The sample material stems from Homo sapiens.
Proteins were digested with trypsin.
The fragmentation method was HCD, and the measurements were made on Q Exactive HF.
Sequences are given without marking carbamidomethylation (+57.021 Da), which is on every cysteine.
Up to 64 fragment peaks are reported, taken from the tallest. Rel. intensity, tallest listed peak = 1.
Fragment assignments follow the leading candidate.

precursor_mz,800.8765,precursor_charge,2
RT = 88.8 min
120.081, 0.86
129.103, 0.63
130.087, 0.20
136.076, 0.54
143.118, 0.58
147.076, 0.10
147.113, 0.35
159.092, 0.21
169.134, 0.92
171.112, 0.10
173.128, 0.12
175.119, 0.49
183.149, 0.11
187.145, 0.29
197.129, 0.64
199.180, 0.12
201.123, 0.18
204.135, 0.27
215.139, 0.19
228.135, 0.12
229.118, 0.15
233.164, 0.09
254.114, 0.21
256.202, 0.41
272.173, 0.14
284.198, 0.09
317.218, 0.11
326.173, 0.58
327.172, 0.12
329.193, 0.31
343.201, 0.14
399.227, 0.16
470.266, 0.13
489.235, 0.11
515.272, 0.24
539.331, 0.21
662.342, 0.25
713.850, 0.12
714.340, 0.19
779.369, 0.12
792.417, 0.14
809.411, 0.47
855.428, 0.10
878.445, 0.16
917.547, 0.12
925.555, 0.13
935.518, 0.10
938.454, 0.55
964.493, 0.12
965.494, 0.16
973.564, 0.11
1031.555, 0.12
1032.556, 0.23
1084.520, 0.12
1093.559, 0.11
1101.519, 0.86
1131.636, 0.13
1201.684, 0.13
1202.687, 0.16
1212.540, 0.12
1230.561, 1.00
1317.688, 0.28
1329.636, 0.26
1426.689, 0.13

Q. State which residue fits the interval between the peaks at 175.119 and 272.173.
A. A gap of 97.054 fits proline (P), residue mass 97.053.

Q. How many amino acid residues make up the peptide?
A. 13 residues long.

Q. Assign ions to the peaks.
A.
175.119: y1+
272.173: y2+
329.193: y3+
515.272: y4+
662.342: y5+
809.411: y6+
938.454: y7+
1101.519: y8+
1230.561: y9+
1329.636: y10+
1426.689: y11+
713.850: y11++
1212.540: y9-H2O+
254.114: b3-H2O+
147.076: a2+
169.134: internal PV-CO
197.129: internal PV
201.123: internal VE-CO
229.118: internal VE
326.173: internal PVE
489.235: internal PVEY
120.081: F immonium
136.076: Y immonium
159.092: W immonium

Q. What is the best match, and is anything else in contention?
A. SSPVEYEFFWGPR
Reliability: high

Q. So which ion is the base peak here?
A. The ion y9+ accounts for m/z 1230.561: the last 9 residues (EYEFFWGPR), charge 1+.